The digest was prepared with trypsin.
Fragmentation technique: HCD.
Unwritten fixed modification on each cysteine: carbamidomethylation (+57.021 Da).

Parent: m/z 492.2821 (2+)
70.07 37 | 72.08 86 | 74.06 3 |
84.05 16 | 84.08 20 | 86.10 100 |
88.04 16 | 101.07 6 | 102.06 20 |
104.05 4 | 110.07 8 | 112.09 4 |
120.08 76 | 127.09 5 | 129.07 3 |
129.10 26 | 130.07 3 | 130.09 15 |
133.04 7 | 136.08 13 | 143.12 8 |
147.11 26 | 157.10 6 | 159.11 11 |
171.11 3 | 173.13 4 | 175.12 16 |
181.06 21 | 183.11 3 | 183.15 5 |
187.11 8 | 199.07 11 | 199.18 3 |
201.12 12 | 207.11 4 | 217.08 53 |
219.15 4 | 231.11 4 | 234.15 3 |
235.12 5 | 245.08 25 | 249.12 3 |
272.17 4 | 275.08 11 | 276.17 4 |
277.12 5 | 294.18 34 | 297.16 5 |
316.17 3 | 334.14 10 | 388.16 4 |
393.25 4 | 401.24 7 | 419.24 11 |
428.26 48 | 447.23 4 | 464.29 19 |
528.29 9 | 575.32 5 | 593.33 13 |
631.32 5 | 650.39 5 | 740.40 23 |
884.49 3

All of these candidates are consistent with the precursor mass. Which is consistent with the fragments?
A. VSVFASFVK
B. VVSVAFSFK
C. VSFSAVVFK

C, sequence VSFSAVVFK. Compare the matched b and y ions: 4 for A, 3 for B and 6 for C.

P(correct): 0.98
Fragment assignments: [(72.08, "immonium V"), (84.08, "immonium K-NH3"), (120.08, "immonium F"), (129.10, "y1-H2O+"), (130.09, "y1-NH3+"), (147.11, "y1+"), (159.11, "a2+"), (187.11, "b2+"), (276.17, "y2-H2O+"), (294.18, "y2+"), (316.17, "b3-H2O+"), (393.25, "y3+"), (650.39, "y6+"), (884.49, "y8+")]